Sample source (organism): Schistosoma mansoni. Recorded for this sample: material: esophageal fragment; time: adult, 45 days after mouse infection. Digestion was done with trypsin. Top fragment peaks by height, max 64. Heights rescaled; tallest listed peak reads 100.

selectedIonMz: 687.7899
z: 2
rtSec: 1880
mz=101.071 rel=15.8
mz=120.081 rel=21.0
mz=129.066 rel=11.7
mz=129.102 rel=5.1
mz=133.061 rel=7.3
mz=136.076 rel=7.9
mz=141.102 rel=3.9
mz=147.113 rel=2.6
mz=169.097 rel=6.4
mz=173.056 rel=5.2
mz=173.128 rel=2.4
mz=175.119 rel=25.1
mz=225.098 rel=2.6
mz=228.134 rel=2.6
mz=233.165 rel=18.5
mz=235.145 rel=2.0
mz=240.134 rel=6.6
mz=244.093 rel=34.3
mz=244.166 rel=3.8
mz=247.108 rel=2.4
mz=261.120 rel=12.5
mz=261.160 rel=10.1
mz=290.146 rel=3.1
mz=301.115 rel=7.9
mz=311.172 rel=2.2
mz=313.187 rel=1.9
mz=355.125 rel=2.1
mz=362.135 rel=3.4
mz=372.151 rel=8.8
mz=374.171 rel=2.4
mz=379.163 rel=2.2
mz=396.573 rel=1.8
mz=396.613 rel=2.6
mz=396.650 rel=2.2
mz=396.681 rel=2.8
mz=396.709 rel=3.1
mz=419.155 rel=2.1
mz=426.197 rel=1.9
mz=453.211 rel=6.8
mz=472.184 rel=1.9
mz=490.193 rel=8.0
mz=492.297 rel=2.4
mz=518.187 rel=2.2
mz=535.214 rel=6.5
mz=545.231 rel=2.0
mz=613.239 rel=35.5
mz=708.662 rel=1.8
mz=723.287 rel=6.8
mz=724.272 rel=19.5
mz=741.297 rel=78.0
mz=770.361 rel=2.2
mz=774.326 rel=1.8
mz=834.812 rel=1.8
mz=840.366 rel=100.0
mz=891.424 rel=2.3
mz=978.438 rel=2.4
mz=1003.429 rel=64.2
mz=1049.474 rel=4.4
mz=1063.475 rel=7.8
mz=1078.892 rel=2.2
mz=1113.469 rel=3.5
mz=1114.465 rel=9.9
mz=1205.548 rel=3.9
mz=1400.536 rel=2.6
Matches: {"AGDQYVQC(+57.02)YDR": "confident, 99%"}
Modified residues: carbamidomethylation on C8
Chemical formula: C57H83N17O21S
Matched intensity: 71%
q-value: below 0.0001
Protein match: acetate--CoA ligase (G4VI74)
Organism: Schistosoma mansoni
Measured neutral mass: 1373.565 Da
Order not fixed by the main ion series: A1-G2
Fragment matches: a2 at 101.071, b2 at 129.066, immonium Y at 136.076, internal-GD at 173.056, y1 at 175.119, internal-VQ at 228.134, b3 at 244.093, y2 at 290.146, internal-GDQ at 301.115, b4-NH3 at 355.125, b4 at 372.151, y3 at 453.211, b5-NH3 at 518.187, b5 at 535.214, y4 at 613.239, y5-H2O at 723.287, y5-NH3 at 724.272, y5 at 741.297, y6 at 840.366, y7 at 1003.429, y8-H2O at 1113.469, y8-NH3 at 1114.465